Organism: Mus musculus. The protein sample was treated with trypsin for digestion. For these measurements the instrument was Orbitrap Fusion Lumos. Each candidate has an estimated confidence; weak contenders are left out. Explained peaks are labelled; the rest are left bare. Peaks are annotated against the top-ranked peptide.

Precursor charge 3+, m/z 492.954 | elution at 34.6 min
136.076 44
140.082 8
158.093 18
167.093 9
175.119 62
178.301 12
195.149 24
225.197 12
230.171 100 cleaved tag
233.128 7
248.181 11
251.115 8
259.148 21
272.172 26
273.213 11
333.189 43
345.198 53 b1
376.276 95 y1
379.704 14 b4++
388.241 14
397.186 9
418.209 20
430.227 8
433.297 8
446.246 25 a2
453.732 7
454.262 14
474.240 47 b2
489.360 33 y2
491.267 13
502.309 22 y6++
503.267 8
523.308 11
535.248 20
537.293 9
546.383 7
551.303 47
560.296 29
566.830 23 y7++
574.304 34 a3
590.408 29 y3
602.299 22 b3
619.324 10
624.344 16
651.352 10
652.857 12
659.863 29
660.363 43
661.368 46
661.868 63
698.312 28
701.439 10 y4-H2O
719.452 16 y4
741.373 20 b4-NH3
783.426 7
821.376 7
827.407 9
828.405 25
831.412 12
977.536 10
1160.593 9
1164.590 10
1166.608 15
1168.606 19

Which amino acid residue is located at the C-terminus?
That is lysine (K).

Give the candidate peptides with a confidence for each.
[TMT6plex]-DEQRETLK[TMT6plex] (prob. 0.99)

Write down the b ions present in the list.
b1, b2, b3 and b4.

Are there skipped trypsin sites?
The enzyme failed to cut after R4, giving a count of 1.

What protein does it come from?
Alanine--tRNA ligase, cytoplasmic (Aars1, Q8BGQ7), residues 813 to 820.

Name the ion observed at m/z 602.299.
Assignment for m/z 602.299: b3, i.e. the first 3 residues (DEQ), charge 1+.